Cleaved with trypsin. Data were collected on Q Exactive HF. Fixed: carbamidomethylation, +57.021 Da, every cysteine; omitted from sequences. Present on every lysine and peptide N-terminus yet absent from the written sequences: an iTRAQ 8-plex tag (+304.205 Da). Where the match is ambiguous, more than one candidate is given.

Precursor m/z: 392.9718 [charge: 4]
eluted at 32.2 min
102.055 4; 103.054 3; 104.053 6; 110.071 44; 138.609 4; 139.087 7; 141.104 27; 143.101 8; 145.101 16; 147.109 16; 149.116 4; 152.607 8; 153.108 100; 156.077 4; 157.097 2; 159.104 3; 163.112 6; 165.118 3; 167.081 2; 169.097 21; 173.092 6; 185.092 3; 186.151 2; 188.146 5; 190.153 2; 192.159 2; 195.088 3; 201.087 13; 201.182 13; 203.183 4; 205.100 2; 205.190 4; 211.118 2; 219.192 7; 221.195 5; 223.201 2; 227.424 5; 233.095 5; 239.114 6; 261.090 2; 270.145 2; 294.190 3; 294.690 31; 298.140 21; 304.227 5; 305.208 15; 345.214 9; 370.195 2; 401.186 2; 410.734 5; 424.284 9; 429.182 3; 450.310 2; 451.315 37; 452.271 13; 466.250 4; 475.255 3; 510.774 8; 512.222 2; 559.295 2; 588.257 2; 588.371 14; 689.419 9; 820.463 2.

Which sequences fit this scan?
FPAEMTHK
Confidence: almost certain, 99%
Other contenders: n/a

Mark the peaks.
imm H at 110.071 | y1 at 451.315 | y2^2 at 294.690 | int PAE at 298.140 | tag ion at 305.208 | y2 at 588.371 | y3^2 at 345.214 | y3 at 689.419 | a1 at 424.284 | y6^2 at 510.774 | imm M at 104.053 | y4^2 at 410.734 | y5-18^2 at 466.250 | imm E at 102.055 | y5^2 at 475.255 | y4 at 820.463 | y7^2 at 559.295

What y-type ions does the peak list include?
y1, y2, y3, y4, y5, y6 and y7.

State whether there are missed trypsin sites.
Zero missed sites.